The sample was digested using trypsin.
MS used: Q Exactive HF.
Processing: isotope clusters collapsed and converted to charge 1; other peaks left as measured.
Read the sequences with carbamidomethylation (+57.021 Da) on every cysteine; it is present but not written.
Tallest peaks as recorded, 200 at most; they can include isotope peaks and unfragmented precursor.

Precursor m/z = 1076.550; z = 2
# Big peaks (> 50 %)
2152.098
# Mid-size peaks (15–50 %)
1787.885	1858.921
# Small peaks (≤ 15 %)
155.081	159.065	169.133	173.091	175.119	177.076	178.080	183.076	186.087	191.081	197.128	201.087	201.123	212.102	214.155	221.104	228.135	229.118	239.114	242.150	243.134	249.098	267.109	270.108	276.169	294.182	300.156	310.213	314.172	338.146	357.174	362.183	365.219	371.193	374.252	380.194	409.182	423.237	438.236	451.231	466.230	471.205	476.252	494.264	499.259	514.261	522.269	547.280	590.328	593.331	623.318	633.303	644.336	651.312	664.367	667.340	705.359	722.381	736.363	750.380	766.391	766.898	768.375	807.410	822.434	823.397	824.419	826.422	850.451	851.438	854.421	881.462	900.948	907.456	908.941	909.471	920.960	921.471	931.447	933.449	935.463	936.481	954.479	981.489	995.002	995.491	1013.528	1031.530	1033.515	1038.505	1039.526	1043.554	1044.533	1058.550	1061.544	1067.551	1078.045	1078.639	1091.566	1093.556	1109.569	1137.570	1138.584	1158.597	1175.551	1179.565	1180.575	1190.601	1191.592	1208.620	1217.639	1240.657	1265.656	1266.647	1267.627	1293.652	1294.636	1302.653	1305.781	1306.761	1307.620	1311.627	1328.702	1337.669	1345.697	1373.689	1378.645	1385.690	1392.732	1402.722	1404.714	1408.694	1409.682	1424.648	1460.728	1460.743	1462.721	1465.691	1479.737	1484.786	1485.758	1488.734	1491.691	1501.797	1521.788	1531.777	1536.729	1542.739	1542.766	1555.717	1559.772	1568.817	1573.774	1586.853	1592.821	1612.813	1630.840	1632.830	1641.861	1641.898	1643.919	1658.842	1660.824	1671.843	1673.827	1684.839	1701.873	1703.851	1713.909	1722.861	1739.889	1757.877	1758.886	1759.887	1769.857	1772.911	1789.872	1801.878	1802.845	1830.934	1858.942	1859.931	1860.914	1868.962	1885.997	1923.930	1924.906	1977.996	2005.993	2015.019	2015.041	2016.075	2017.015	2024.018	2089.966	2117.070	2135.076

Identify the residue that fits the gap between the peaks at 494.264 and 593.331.
Between the peaks lies a gap of 99.067, matching valine (V), for which the residue mass is 99.068.

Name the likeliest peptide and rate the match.
HELAAEVGQRPNWAVEAFK (prob. 99%)

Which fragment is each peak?
precursor: 2152.098
b16: 1787.885
b17: 1858.921
y17: 1885.997
b2: 267.109
b14: 1559.772
b15: 1658.842
y14: 1630.840
y16: 1772.911
y12: 1402.722
b18: 2005.993
y4: 494.264
y13: 1501.797
b3-H2O: 362.183
b6: 651.312
y15: 1701.873
b3: 380.194
b4: 451.231
b7: 750.380
y3: 365.219
y2: 294.182
y18: 2015.041
b10: 1091.566
a17: 1830.934
b5: 522.269
b13: 1488.734
a2: 239.114
y9: 1061.544
y5: 593.331
a18: 1977.996
b2-H2O: 249.098
precursor-H2O++: 1067.551
y4-H2O: 476.252
a13: 1460.743
y6: 664.367
a14: 1531.777
a7: 722.381
y10: 1217.639
b17 M+1: 1859.931
y17-NH3: 1868.962
y14-H2O: 1612.813
a16: 1759.887
b12: 1302.653
y12-NH3: 1385.690
AE internal: 201.087
b17-H2O++: 920.960
y15-NH3: 1684.839
y11: 1345.697
y2-H2O: 276.169
b9: 935.463
y15++: 851.438
AEV internal: 300.156
a6: 623.318
y7: 850.451
EV internal: 229.118
AE-CO internal: 173.091
AAEV internal: 371.193
ELA internal: 314.172
b6-H2O: 633.303
PN internal: 212.102
EL internal: 243.134
EV-CO internal: 201.123
GQ internal: 186.087
AE-H2O internal: 183.076
b13-NH3++: 736.363
a4: 423.237
b14-NH3: 1542.739